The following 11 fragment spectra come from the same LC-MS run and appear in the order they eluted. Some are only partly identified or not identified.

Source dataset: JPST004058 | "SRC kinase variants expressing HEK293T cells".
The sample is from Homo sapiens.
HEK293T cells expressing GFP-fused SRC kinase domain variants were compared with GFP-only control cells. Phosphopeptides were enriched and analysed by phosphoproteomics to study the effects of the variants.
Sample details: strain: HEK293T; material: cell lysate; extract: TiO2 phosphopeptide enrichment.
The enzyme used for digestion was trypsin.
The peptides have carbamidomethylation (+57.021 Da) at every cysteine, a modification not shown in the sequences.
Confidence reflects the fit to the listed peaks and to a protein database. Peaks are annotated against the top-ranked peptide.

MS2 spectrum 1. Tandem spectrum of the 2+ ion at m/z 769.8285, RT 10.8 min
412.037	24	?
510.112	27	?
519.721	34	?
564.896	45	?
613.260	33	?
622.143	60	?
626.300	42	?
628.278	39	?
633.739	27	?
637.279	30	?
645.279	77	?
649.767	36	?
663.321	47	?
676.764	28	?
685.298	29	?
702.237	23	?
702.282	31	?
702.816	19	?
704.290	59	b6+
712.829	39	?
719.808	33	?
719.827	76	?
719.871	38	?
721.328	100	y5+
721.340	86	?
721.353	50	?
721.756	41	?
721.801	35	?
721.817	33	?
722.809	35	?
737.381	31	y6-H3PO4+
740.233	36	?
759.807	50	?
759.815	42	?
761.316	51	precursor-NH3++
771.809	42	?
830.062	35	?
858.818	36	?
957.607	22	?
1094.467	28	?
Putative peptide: VCSELDNNRHS[Phospho]K
Probability correct: 60%
Runners-up: something unlisted [40%]

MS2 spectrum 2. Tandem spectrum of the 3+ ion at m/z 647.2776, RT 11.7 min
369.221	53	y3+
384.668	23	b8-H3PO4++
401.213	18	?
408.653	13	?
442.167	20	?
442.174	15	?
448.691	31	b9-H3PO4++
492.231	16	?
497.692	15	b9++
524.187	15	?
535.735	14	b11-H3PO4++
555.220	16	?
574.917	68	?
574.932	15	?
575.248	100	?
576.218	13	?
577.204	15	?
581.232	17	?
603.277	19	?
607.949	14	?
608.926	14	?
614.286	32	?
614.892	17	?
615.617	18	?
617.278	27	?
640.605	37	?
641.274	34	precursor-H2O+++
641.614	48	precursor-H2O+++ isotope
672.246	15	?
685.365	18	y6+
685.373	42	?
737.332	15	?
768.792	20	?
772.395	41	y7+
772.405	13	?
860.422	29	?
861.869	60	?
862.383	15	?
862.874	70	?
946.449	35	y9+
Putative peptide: RAPS[Phospho]SGDDQSSSSTQPPR
Probability correct: 45%
Runners-up: RAPSS[Phospho]GDDQSSSSTQPPR [40%]; something unlisted [15%]
Same sequence; the site is what is uncertain.

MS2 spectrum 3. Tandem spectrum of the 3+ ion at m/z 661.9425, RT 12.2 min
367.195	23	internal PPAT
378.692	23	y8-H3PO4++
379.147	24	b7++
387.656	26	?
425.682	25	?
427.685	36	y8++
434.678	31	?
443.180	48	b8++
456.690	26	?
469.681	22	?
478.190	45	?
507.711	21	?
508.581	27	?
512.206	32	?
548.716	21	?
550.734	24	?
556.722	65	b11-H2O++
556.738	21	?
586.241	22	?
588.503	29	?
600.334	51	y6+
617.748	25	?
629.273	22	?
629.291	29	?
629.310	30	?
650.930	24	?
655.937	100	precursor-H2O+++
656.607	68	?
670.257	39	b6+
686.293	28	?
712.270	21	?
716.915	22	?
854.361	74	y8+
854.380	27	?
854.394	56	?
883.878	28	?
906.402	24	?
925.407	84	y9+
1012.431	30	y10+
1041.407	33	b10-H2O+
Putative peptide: THCVGDSQSSASS[Phospho]PPATSK
Probability correct: 80%
Runners-up: THCVGDSQSSAS[Phospho]SPPATSK [10%]
Same sequence; the site is what is uncertain.

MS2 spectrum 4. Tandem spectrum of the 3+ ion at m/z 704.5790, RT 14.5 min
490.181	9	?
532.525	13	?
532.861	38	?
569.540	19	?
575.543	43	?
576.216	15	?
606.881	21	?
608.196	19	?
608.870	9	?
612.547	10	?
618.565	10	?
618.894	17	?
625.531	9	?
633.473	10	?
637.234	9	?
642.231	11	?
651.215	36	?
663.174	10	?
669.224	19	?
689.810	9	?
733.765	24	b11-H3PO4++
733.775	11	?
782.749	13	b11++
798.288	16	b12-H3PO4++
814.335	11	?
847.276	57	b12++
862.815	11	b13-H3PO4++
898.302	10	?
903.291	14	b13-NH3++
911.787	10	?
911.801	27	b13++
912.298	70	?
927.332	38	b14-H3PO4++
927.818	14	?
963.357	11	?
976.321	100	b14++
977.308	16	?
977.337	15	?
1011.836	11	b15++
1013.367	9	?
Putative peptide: RQY[Phospho]HESEEES[Phospho]EEEEAA
Probability correct: 45%
Runners-up: RQYHES[Phospho]EEES[Phospho]EEEEAA [25%]; RQY[Phospho]HES[Phospho]EEESEEEEAA [20%]
Same sequence; the site is what is uncertain.

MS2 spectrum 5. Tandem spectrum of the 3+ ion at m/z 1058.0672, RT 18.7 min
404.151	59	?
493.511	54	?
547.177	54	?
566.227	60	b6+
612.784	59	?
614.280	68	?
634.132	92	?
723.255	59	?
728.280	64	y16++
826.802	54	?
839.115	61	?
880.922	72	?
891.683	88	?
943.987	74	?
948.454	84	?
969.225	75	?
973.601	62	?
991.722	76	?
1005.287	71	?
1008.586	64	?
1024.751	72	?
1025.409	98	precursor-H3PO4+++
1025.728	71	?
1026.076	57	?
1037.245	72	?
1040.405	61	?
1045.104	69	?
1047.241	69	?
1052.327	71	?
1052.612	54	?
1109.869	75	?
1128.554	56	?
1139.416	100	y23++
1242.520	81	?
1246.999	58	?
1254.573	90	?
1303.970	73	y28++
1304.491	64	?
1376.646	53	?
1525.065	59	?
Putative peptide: SGGNSYGSGGASY[Phospho]NPGSHGGY[Phospho]GGGSGGGSSYQGK
Probability correct: 15%
Runners-up: SGGNSYGSGGASY[Phospho]NPGSHGGYGGGSGGGSSY[Phospho]QGK [10%]; SGGNSYGSGGASYNPGSHGGY[Phospho]GGGSGGGSSY[Phospho]QGK [10%]; something unlisted [65%]
Same sequence; the site is what is uncertain.

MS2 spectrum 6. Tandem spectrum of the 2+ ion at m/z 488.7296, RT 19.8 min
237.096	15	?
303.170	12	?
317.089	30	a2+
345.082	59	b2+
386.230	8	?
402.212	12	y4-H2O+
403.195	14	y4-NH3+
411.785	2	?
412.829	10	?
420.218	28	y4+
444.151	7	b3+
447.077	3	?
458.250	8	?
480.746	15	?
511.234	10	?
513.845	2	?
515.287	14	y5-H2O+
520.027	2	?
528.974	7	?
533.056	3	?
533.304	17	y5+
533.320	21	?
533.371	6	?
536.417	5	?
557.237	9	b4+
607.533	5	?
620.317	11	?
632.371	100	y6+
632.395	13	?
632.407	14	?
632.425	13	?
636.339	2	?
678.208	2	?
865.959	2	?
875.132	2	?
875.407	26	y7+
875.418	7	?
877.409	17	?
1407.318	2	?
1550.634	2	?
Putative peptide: TY[Phospho]VISASR
Probability correct: 99%
Modified residues: phosphorylation on Y2; Share of listed intensity explained: 59%; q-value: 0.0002; Order not shown by the fragments: S5-R8

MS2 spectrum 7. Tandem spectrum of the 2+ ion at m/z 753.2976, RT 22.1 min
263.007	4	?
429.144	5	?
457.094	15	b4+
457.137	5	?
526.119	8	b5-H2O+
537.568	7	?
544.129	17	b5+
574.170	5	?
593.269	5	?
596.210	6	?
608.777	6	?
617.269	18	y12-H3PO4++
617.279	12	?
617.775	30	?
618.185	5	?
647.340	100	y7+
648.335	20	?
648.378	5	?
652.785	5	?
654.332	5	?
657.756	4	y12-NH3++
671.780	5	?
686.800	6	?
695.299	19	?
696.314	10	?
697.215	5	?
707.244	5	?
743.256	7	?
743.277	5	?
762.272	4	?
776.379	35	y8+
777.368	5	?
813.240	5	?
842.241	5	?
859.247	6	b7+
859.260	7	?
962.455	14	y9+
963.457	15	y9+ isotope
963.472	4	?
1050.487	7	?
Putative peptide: SSS[Phospho]DSWEPTSAGSK
Probability correct: 65%
Runners-up: SS[Phospho]SDSWEPTSAGSK [10%]; S[Phospho]SSDSWEPTSAGSK [5%]; SSSDS[Phospho]WEPTSAGSK [5%]
Same sequence; the site is what is uncertain.

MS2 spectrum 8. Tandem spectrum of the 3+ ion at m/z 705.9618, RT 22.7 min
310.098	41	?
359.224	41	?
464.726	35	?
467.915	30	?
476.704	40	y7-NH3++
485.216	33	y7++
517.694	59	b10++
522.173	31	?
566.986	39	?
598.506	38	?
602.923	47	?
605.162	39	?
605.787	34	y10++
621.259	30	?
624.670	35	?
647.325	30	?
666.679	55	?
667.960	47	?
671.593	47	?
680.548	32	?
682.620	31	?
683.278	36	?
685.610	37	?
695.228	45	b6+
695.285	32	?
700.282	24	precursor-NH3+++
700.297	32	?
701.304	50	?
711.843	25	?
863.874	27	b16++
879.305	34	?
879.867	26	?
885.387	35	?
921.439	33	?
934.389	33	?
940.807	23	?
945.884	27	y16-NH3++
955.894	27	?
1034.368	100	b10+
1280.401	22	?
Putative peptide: AHAY[Phospho]GDPNAGLNSQLHY[Phospho]K
Probability correct: 85%
Runners-up: something unlisted [15%]
Modified residues: phosphorylation on Y4 and phosphorylation on Y17; Share of listed intensity explained: 26%; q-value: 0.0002; Order not shown by the fragments: A1-D6, P7-N8, A9-G10, N12-H16, Y17-K18

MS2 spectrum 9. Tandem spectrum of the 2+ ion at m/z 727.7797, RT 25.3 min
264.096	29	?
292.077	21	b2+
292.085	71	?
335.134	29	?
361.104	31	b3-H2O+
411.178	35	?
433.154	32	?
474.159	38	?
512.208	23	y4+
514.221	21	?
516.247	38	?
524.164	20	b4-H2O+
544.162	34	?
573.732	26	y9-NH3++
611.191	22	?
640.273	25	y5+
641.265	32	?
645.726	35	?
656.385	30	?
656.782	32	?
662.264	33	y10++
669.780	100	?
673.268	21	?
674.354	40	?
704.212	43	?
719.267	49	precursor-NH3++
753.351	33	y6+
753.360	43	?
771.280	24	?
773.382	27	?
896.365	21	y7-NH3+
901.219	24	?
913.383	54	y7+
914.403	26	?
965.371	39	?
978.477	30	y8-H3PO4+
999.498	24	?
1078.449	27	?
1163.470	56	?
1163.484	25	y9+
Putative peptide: MCSYCLQTS[Phospho]PK
Probability correct: 90%
Runners-up: MCSYCLQT[Phospho]SPK [10%]
Same sequence; the site is what is uncertain.
Modified residues: phosphorylation on S9; Share of listed intensity explained: 29%; Order not shown by the fragments: S3-Y4, T8-K11

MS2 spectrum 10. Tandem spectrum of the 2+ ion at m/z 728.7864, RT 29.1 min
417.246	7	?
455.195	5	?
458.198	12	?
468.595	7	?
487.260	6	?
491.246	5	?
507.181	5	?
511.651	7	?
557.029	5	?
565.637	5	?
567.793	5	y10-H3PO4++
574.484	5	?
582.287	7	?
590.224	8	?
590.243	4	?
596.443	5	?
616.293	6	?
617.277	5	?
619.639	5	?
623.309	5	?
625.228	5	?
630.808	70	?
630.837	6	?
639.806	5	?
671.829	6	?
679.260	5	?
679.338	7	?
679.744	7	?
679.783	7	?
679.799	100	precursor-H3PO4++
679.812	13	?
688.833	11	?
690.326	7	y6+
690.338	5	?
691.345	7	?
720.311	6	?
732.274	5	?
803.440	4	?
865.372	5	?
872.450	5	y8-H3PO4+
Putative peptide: GS[Phospho]YVS[Phospho]IHSSGFR
Probability correct: 30%
Runners-up: GSY[Phospho]VS[Phospho]IHSSGFR [20%]; GS[Phospho]Y[Phospho]VSIHSSGFR [10%]; GSYVSIHS[Phospho]S[Phospho]GFR [10%]; something unlisted [30%]
Same sequence; the site is what is uncertain.

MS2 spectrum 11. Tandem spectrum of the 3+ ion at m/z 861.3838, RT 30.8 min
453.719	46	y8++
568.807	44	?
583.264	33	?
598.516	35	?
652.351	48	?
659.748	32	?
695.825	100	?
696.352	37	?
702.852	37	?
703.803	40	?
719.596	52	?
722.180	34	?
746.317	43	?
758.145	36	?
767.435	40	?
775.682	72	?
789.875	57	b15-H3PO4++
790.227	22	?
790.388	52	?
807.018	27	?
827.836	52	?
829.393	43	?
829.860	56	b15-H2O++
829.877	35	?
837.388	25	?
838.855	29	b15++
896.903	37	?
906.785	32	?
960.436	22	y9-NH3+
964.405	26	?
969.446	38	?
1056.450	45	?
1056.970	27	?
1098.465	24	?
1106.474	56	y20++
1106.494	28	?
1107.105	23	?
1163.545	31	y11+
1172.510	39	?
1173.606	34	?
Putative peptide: LEQTSVRDPS[Phospho]PEADAPVLGS[Phospho]PEK
Probability correct: 50%
Runners-up: something unlisted [50%]